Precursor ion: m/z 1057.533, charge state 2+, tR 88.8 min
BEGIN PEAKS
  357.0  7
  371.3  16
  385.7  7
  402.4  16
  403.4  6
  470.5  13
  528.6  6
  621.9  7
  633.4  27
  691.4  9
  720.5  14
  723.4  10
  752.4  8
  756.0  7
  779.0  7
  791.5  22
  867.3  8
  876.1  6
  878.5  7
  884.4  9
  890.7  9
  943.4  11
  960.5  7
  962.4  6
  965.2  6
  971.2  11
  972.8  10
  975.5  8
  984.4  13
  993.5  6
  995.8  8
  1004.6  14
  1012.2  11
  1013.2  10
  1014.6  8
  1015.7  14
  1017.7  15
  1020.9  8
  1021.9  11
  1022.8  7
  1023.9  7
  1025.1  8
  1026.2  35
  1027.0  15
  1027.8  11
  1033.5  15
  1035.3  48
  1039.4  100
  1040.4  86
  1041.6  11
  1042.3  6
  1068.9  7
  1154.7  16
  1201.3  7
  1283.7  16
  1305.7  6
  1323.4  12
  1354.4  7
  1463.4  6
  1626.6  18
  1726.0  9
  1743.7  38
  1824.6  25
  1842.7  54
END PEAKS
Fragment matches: 371.3 [y3]; 470.5 [y4]; 633.4 [y5]; 720.5 [y6]; 791.5 [y7]; 890.7 [y8]; 1154.7 [y10]; 1283.7 [y11]; 960.5 [b9]; 943.4 [b9-NH3]; 1305.7 [b12-H2O]
Top candidate: IAQSQTMAETYVASYVVPR
Reliability: 0.99
Modifications: none; Bonds covered: 8 of 18; Order not shown by the fragments: I1-A8, T10-Y11, V17-R19

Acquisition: The sample material stems from Saccharomyces cerevisiae. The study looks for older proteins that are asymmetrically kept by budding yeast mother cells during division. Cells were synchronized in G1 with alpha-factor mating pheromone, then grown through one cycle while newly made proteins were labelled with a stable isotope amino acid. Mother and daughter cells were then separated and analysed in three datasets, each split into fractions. The sample: material: mother cells; treatment: alpha-factor synchronization; time: one cell cycle after G1 release; fraction: fraction 11. The protease here was trypsin. For these measurements the instrument was LTQ Orbitrap. MS2 resolution: low (0.5 m/z tolerance).